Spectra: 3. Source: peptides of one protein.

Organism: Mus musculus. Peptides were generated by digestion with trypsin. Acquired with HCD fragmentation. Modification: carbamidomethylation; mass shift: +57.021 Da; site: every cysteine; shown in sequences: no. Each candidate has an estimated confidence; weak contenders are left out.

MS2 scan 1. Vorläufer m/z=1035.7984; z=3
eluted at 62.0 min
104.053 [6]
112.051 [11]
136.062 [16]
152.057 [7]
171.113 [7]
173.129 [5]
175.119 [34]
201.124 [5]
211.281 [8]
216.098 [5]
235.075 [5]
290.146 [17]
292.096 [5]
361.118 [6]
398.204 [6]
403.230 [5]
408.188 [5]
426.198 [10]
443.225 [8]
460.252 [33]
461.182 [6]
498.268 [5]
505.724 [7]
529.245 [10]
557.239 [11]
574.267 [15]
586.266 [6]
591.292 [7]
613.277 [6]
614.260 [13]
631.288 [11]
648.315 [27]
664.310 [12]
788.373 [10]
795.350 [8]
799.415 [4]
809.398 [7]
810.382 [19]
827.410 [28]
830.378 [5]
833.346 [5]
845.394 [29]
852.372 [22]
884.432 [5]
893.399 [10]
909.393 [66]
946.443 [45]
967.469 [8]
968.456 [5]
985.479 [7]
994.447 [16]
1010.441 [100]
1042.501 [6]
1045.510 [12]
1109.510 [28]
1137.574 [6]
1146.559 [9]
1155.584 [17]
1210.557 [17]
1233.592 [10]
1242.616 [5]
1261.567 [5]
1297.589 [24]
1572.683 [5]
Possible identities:
1. IGASNMGPVGTGISGSM[Oxidation]SGMSTVTGGM[Oxidation]GMGLDR (probable)
2. IGASNMGPVGTGISGSM[Oxidation]SGMSTVTGGMGM[Oxidation]GLDR (unlikely)
3. IGASNMGPVGTGISGSMSGM[Oxidation]STVTGGM[Oxidation]GMGLDR (unlikely)
Assignments (best match): {"175.119": "y1", "290.146": "y2", "403.230": "y3", "460.252": "y4", "591.292": "y5", "648.315": "y6", "795.350": "y7", "852.372": "y8", "909.393": "y9", "1010.441": "y10", "505.724": "y10++", "1109.510": "y11", "1210.557": "y12", "1297.589": "y13", "1572.683": "y16", "171.113": "b2", "443.225": "b5", "574.267": "b6", "631.288": "b7", "827.410": "b9", "884.432": "b10", "985.479": "b11", "1042.501": "b12", "1155.584": "b13", "1242.616": "b14", "788.373": "y8-CH4SO", "845.394": "y9-CH4SO", "946.443": "y10-CH4SO", "1045.510": "y11-CH4SO", "1146.559": "y12-CH4SO", "1233.592": "y13-CH4SO", "426.198": "b5-NH3", "557.239": "b6-NH3", "613.277": "b7-H2O", "614.260": "b7-NH3", "809.398": "b9-H2O", "810.382": "b9-NH3", "967.469": "b11-H2O", "968.456": "b11-NH3", "1137.574": "b13-H2O", "799.415": "a9", "173.129": "int(IS-CO)", "201.124": "int(IS)", "216.098": "int(GAS)", "235.075": "int(SM[Oxidation])", "292.096": "int(GSM[Oxidation])", "104.053": "M immonium"}

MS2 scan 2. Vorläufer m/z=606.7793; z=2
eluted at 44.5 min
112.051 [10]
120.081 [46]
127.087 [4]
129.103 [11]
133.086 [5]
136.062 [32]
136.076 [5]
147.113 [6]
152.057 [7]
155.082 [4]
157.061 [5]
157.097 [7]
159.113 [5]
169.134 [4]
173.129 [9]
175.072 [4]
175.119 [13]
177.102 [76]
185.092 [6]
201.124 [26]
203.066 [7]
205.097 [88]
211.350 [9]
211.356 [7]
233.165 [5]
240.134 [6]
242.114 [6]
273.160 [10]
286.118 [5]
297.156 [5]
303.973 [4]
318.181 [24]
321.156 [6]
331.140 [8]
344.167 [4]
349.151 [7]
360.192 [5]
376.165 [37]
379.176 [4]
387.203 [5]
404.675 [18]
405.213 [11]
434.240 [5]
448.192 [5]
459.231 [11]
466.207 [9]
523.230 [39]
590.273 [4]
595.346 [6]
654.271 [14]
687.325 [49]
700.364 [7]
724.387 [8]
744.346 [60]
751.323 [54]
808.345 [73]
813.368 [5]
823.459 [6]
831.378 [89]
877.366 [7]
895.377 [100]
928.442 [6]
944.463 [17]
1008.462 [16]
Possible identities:
1. GFLSGPMGSGM[Oxidation]R (confident)
Assignments: {"175.119": "y1", "379.176": "y3", "466.207": "y4", "523.230": "y5", "654.271": "y6", "751.323": "y7", "376.165": "y7++", "808.345": "y8", "404.675": "y8++", "895.377": "y9", "448.192": "y9++", "1008.462": "y10", "205.097": "b2", "318.181": "b3", "405.213": "b4", "459.231": "y5-CH4SO", "590.273": "y6-CH4SO", "687.325": "y7-CH4SO", "344.167": "y7-CH4SO++", "744.346": "y8-CH4SO", "831.378": "y9-CH4SO", "877.366": "y9-H2O", "944.463": "y10-CH4SO", "387.203": "b4-H2O", "177.102": "a2", "127.087": "int(GP-CO)", "155.082": "int(GP)", "173.129": "int(LS-CO)", "201.124": "int(LS)", "242.114": "int(SGP)", "120.081": "F immonium"}

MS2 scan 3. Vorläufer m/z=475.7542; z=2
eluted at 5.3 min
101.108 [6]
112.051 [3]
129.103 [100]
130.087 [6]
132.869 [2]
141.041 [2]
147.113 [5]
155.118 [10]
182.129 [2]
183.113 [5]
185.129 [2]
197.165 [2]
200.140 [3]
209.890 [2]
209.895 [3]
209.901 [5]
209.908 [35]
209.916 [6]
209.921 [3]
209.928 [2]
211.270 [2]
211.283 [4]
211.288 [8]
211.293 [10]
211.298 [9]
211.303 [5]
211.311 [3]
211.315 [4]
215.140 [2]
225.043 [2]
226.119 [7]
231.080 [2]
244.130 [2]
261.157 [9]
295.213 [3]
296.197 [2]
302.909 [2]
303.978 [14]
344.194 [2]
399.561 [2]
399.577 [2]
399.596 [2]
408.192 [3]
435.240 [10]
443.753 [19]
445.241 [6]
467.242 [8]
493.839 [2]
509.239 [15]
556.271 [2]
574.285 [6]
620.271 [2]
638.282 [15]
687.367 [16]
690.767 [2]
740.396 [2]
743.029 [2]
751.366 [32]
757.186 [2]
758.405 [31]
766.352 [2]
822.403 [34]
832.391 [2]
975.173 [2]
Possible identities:
1. KALETM[Oxidation]NK (confident)
Assignments: {"147.113": "y1", "261.157": "y2", "408.192": "y3", "509.239": "y4", "638.282": "y5", "751.366": "y6", "822.403": "y7", "200.140": "b2", "129.103": "y1-H2O", "130.087": "y1-NH3", "244.130": "y2-NH3", "344.194": "y3-CH4SO", "445.241": "y4-CH4SO", "574.285": "y5-CH4SO", "620.271": "y5-H2O", "687.367": "y6-CH4SO", "758.405": "y7-CH4SO", "182.129": "b2-H2O", "183.113": "b2-NH3", "295.213": "b3-H2O", "296.197": "b3-NH3", "740.396": "b7-CH4SO", "101.108": "a1", "443.753": "precursor-CH4SO++", "467.242": "precursor-NH3++"}

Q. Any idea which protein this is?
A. Myelin expression factor 2 (Myef2, Q8C854).

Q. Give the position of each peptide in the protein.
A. KALETMNK (147-154), IGASNMGPVGTGISGSMSGMSTVTGGMGMGLDR (438-470), GFLSGPMGSGMR (495-506).

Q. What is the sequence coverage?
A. covered=53; length=591 residues; coverage=9%